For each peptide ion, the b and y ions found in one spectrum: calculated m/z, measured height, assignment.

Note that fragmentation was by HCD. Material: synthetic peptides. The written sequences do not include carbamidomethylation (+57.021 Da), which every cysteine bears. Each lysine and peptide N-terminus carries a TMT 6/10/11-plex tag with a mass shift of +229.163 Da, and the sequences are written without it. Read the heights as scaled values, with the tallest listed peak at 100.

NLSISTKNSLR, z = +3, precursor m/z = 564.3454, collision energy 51
175.119 [94.0] (y1+)
288.203 [10.0] (y2+)
344.213 [100.0] (b1+)
375.235 [8.0] (y3+)
457.297 [59.0] (b2+)
489.278 [8.0] (y4+)
544.329 [73.0] (b3+)
574.353 [2.0] (y8++)
601.879 [2.0] (b7++)
657.413 [14.0] (b4+)
702.417 [2.0] (b9++)
744.445 [11.0] (b5+)
845.493 [4.0] (b6+)
846.536 [2.0] (y5+)
1034.616 [3.0] (y7+)
1234.732 [2.0] (y9+)

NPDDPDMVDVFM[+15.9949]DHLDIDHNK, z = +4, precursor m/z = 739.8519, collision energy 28
314.192 [20.0] (y3++)
344.213 [17.0] (b1+)
371.706 [4.0] (y4++)
376.276 [16.0] (y1+)
428.248 [11.0] (y5++)
485.761 [5.0] (y6++)
490.319 [20.0] (y2+)
542.303 [5.0] (y7++)
543.935 [7.0] (y11+++)
556.293 [14.0] (b3+)
576.957 [11.0] (y12+++)
610.833 [26.0] (y8++)
615.300 [10.0] (y13+++)
627.378 [14.0] (y3+)
648.323 [9.0] (y14+++)
668.346 [19.0] (y9++)
671.320 [100.0] (b4+)
692.003 [6.0] (y15+++)
741.864 [15.0] (y10++)
762.696 [15.0] (y17+++)
815.398 [42.0] (y11++)
855.489 [5.0] (y5+)
864.932 [13.0] (y12++)
883.399 [82.0] (b6+)
922.446 [44.0] (y13++)
970.516 [8.0] (y6+)
971.980 [14.0] (y14++)
1014.440 [24.0] (b7+)
1037.500 [5.0] (y15++)
1051.456 [4.0] (b16++)
1083.600 [4.0] (y7+)
1113.508 [4.0] (b8+)
1165.511 [5.0] (b18++)
1228.535 [8.0] (b9+)

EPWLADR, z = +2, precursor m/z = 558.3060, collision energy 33
175.119 [100.0] (y1+)
290.146 [2.0] (y2+)
359.213 [68.0] (b1+)
361.183 [4.0] (y3+)
379.203 [3.0] (y6++)
456.266 [3.0] (b2+)
474.267 [3.0] (y4+)
642.345 [20.0] (b3+)
660.346 [2.0] (y5+)
755.429 [16.0] (b4+)
757.399 [57.0] (y6+)
826.466 [10.0] (b5+)
941.493 [35.0] (b6+)

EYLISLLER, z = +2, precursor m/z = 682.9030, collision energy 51
175.119 [72.0] (y1+)
304.162 [8.0] (y2+)
359.213 [82.0] (b1+)
417.246 [4.0] (y3+)
522.276 [100.0] (b2+)
530.330 [4.0] (y4+)
617.362 [6.0] (y5+)
635.360 [87.0] (b3+)
730.446 [3.0] (y6+)
748.444 [23.0] (b4+)
835.476 [12.0] (b5+)
843.530 [1.0] (y7+)
1006.593 [2.0] (y8+)

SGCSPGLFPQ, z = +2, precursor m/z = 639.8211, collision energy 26
147.076 [6.0] (y1+)
244.129 [100.0] (y2+)
391.198 [11.0] (y3+)
534.254 [1.0] (b3+)
621.286 [5.0] (b4+)
658.356 [2.0] (y6+)
775.361 [6.0] (b6+)
888.445 [24.0] (b7+)
1035.513 [57.0] (b8+)